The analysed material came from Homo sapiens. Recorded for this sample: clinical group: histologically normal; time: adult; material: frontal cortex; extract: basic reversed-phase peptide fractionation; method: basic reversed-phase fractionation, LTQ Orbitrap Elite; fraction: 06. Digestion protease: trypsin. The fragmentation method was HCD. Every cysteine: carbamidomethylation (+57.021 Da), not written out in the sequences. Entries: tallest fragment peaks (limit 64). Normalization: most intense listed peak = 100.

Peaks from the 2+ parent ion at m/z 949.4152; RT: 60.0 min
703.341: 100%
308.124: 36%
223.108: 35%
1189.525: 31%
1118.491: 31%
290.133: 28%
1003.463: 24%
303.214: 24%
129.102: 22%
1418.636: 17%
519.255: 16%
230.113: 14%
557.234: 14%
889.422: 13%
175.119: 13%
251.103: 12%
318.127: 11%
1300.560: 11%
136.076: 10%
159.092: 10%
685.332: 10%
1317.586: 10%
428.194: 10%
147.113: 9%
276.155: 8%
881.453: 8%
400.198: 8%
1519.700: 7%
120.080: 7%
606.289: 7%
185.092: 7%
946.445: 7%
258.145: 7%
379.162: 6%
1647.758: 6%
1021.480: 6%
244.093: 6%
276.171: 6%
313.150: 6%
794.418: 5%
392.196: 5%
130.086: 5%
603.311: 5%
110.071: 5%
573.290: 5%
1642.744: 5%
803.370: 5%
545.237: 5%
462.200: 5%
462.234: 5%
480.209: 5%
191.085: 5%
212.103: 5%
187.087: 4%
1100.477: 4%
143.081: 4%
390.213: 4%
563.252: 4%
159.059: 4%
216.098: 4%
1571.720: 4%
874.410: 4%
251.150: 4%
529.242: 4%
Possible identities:
#1 SYGATTQAN[Deamidated]GGWPSGWEK | probable
Modifications: deamidation on N9 | Elemental formula: C84H116N22O29 | Monoisotopic mass: 1896.8279 Da | Error: -6.3 ppm | Protein: Vesicular glutamate transporter 2 (SLC17A6, Q9P2U8) | Observed mass: 1896.816 Da
Assignments: y1-H2O+ = 129.102; y1-NH3+ = 130.086; immonium Y = 136.076; y1+ = 147.113; immonium W = 159.092; int. PS = 185.092; int. TQ-H2O = 212.103; a2+ = 223.108; int. TQ = 230.113; int. AN[Deamidated]G = 244.093; b2+ = 251.103; y2-H2O+ = 258.145; y2+ = 276.155; b3+ = 308.124; b4+ = 379.162; int. GWPS = 428.194; b5-H2O+ = 462.200; y3+ = 462.234; b5+ = 480.209; y4+ = 519.255; int. PSGWE = 557.234; b6-H2O+ = 563.252; y5+ = 606.289; y6-H2O+ = 685.332; y6+ = 703.341; y7+ = 889.422; y8+ = 946.445; y9+ = 1003.463; y10-H2O+ = 1100.477; y10+ = 1118.491; y11+ = 1189.525; y12-NH3+ = 1300.560; y12+ = 1317.586; y13+ = 1418.636